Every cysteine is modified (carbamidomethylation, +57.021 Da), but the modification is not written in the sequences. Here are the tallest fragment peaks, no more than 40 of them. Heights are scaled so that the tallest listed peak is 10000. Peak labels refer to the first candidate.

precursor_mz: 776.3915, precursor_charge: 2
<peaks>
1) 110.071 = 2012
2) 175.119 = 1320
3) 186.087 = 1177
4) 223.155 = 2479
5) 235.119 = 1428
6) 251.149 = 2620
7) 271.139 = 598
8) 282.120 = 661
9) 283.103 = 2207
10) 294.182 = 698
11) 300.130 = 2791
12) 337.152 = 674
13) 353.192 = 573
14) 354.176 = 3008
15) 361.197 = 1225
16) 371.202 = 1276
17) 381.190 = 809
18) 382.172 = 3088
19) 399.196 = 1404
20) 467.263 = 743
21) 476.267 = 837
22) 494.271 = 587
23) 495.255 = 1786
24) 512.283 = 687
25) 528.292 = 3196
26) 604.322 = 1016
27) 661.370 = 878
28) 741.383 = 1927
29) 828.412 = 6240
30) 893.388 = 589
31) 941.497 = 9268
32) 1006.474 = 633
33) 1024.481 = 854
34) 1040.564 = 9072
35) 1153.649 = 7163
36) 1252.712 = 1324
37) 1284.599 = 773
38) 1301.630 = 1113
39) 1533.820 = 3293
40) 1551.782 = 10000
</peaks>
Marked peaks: {"294.182": "y2", "528.292": "y4", "1301.630": "y11", "251.149": "b2", "1024.481": "b9", "1284.599": "y11-NH3", "361.197": "b3-H2O", "893.388": "b8-H2O", "1006.474": "b9-H2O", "223.155": "a2", "110.071": "H immonium"}
First choice: HLQEMANSLPHFK [fairly high]
PTMs: none | Formula: C69H106N20O19S | Monoisotopic mass: 1550.7664 Da | Precursor neutral mass: 1550.768 Da | Order not fixed by the main ion series: H1-L2, Q3-L9, P10-H11, F12-K13
Further peaks fit a co-eluting peptide: QGNVLVISHQAVMR (2+, m/z 776.43): y1 175.119, b2 186.087, b3 300.130, b4 399.196, y4 476.267, b5 512.283, y5 604.322, y6 741.383, y7 828.412, y8 941.497, y9 1040.564, y10 1153.649, y11 1252.712

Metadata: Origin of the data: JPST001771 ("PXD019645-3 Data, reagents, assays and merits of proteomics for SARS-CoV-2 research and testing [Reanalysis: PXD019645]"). Sample conditions: material: cells. The peptides result from digestion with trypsin. MS/MS acquired on Orbitrap Fusion Lumos.